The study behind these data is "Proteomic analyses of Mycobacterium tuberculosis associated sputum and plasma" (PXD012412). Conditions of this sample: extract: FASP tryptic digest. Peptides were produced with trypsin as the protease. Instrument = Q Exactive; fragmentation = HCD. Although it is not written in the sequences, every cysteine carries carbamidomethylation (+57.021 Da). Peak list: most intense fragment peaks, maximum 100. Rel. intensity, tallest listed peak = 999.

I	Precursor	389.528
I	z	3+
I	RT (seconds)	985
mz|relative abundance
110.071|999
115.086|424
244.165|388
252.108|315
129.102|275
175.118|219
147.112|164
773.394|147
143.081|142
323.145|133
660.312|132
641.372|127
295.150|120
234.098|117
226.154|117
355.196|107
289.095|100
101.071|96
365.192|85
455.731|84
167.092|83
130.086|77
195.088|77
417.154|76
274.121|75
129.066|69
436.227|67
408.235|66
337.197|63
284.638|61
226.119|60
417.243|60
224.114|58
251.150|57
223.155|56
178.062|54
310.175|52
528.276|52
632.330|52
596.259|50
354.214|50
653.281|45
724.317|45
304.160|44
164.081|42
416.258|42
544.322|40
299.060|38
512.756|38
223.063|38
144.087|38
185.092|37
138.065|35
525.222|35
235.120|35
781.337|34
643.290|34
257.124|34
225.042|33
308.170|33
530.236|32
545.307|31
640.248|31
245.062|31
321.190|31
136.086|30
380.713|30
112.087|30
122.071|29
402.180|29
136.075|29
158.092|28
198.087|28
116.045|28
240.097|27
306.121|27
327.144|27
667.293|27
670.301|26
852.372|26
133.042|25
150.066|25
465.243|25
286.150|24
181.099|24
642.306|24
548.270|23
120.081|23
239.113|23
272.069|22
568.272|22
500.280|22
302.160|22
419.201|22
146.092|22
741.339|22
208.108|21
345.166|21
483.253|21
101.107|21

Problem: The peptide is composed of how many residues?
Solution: It contains 11 residues.

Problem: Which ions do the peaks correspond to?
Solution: 147.112 [y1]; 244.165 [y2]; 500.280 [y4]; 660.312 [y5]; 773.394 [y6]; 455.731 [y7 2+]; 512.756 [y9 2+]; 548.270 [y10 2+]; 143.081 [b2]; 257.124 [b4]; 667.293 [b7]; 129.102 [y1-H2O]; 130.086 [y1-NH3]; 226.154 [y2-H2O]; 354.214 [y3-H2O]; 355.196 [y3-NH3]; 483.253 [y4-NH3]; 643.290 [y5-NH3]; 239.113 [b4-H2O]; 115.086 [a2]; 252.108 [internal-GGH]; 308.170 [internal-GHL]; 323.145 [internal-AGGH]; 365.192 [internal-GGHL]; 402.180 [internal-LCQ]; 417.154 [internal-CQQ]; 530.236 [internal-LCQQ]; 101.071 [immonium Q]; 101.107 [immonium K]; 110.071 [immonium H]; 133.042 [immonium C(cam)]

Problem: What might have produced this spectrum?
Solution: AAGGHLCQQPK
Probability: 99%